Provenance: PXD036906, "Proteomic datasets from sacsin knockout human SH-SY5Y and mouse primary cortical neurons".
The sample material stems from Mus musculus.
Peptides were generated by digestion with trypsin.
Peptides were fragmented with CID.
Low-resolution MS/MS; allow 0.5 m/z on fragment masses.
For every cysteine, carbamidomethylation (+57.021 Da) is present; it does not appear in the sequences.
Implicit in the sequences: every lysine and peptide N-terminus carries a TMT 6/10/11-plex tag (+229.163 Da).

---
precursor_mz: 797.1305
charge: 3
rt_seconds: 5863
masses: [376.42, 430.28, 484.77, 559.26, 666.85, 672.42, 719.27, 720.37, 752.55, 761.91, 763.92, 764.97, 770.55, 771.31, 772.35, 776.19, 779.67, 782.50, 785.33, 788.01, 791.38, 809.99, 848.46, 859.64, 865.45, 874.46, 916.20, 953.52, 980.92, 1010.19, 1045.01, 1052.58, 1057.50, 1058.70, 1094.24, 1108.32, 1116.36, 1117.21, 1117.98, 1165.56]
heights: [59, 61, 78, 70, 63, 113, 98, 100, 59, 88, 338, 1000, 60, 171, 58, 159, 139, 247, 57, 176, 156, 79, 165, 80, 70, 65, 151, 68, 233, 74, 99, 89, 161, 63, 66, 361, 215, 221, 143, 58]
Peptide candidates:
1. AEELVNTAPLTGVPQRIPVR [almost certain]
Molecular formula: C103[13C]4H182N29[15N]O31; Precursor mass error: +0.2 ppm; Explained intensity: 38%; Backbone bonds with an ion: 10 of 19; Protein match: Transmembrane protein 132A (Tmem132a, Q922P8); Measured neutral mass: 2388.370 Da; Stretches of unproven order: N6-A8, P9-V13, P14-R16, P18-V19
Explained peaks:
  430.28 b2
  559.26 b3
  666.85 y12++
  672.42 b4
  771.31 b5
  772.35 b5 iso1
  791.38 prec-H2O+++
  809.99 y15++
  848.46 y7-NH3
  859.64 y16++
  865.45 y7
  916.20 y17++
  953.52 b16++
  980.92 y18++
  1010.19 b17++
  1045.01 y19++
  1057.50 b8
  1108.32 b19++